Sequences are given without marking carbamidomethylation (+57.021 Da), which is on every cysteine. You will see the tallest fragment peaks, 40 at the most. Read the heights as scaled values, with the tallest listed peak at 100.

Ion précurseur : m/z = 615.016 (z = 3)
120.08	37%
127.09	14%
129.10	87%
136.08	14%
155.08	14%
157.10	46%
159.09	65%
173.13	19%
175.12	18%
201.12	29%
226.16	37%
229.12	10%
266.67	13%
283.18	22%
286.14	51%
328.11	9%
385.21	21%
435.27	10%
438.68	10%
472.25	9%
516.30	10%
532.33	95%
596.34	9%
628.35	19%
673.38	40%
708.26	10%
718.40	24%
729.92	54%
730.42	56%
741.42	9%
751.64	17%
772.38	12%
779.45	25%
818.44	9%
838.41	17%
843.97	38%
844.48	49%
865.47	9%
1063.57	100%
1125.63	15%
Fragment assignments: y1 +R = 175.12, y3 +LF = 435.27, y4 +P = 532.33, y4^2+ = 266.67, y5 +W = 718.40, y6 +F = 865.47, y8 +PT = 1063.57, y9^2+ +K = 596.34, y11^2+ +GP = 673.38, y12^2+ +L = 729.92, y13^2+ +V = 779.45, y14^2+ +E = 843.97, b2 +GV = 157.10, b3 +E = 286.14, b4 +V = 385.21, b11 = 1125.63, a2 = 129.10, internal GP-CO = 127.09, internal GP = 155.08, internal VE-CO = 201.12, internal PK = 226.16, internal VE = 229.12, internal GPK = 283.18, imm. F = 120.08, imm. W = 159.09, y12^2+ isotope = 730.42, y14^2+ isotope = 844.48
Candidates:
1. GVEVLGPKPTFWPLFR [very high]
PTMs: none; Elemental formula: C91H135N21O20; Calculated monoisotopic mass: 1842.0192 Da; Intensity explained: 86%; Backbone bonds with an ion: 11 of 15; Taxon: Homo sapiens

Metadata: The biological material was derived from Homo sapiens. Protease: trypsin. The technique used to fragment the peptides was HCD.